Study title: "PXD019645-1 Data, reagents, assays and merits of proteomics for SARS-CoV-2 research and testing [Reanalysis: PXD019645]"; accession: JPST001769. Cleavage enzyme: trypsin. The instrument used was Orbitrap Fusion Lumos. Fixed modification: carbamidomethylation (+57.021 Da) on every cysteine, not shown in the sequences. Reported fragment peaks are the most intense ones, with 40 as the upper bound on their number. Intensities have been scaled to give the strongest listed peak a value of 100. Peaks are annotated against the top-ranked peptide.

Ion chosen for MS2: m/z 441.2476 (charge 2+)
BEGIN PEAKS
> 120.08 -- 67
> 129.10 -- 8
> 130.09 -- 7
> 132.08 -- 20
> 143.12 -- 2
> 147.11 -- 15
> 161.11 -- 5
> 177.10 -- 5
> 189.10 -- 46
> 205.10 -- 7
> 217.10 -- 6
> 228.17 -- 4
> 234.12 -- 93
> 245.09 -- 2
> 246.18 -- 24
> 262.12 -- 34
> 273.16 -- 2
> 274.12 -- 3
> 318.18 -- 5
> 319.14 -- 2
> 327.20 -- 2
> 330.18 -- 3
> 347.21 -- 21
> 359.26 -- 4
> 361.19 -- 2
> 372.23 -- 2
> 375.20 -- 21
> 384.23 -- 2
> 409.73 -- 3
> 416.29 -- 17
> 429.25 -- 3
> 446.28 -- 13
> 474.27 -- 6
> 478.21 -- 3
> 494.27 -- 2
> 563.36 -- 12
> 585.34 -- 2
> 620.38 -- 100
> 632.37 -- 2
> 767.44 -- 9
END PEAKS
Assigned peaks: 147.11 [y1 +K], 620.38 [y5], 767.44 [y6 +F], 384.23 [y6++], 262.12 [b2 +NF], 361.19 [b3 +V], 129.10 [y1-H2O], 130.09 [y1-NH3], 245.09 [b2-NH3], 234.12 [a2], 327.20 [int(VQV)], 375.20 [int(FVQ)], 474.27 [int(FVQV)], 120.08 [imm F]
Top candidate: NFVQVFK (75%); else anything else (25%)